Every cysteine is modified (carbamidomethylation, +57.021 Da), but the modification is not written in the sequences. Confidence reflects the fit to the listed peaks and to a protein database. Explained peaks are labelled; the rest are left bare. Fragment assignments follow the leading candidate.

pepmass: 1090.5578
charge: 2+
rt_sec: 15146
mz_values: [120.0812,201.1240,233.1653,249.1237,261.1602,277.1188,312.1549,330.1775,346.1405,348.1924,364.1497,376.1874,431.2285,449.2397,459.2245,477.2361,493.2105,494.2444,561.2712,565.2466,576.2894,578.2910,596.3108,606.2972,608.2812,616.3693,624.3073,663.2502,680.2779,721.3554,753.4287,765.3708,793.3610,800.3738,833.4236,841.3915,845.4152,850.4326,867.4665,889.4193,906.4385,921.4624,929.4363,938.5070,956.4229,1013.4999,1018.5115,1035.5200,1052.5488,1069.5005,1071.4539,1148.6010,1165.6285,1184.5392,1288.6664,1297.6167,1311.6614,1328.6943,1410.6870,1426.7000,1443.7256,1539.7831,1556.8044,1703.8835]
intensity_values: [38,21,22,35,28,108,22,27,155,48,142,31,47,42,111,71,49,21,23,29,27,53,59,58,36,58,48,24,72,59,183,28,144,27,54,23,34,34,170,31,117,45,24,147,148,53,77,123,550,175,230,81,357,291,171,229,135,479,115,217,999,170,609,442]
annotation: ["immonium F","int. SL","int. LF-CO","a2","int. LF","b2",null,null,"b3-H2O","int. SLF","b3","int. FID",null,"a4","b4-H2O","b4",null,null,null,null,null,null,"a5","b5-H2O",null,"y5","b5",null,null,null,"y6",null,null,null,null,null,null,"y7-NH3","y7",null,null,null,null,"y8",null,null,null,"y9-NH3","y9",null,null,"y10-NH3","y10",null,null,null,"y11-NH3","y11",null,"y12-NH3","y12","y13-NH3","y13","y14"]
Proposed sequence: FESLFIDYINANHQDILK (99%)
Molecular formula: C101H150N24O30; Monoisotopic mass: 2179.0950 Da; Precursor error: +2.8 ppm; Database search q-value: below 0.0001

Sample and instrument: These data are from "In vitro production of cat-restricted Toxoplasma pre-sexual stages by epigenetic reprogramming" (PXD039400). Species in the dataset: Homo sapiens and Toxoplasma gondii RH. Cleavage enzyme: trypsin. The mass spectrometer was Q Exactive HF.